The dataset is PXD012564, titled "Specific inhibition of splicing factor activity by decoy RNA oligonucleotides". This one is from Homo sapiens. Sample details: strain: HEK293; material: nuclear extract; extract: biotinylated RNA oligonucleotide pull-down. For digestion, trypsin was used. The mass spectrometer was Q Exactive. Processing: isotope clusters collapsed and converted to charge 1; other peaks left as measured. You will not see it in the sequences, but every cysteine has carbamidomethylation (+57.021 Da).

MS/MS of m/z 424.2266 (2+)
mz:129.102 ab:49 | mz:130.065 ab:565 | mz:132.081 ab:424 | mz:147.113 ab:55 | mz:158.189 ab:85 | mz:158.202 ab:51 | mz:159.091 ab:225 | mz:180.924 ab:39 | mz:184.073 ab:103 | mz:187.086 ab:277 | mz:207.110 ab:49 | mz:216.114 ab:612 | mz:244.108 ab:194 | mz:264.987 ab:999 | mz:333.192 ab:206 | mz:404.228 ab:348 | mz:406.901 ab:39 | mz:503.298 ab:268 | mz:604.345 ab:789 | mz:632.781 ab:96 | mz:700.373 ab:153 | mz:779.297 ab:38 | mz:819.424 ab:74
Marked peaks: 129.102 y1-H2O, 147.113 y1, 159.091 imm(W), 216.114 a2, 244.108 b2, 333.192 y2, 604.345 y5
Proposed peptides: {"WGSALWK": "highly likely"}
Mods: none
Elemental formula: C42H58N10O9
Theoretical neutral mass: 846.4388 Da
Mass error: -0.2 ppm
Bonds covered: 3 of 6
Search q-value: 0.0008
Taxon: Homo sapiens
Observed mass: 846.439 Da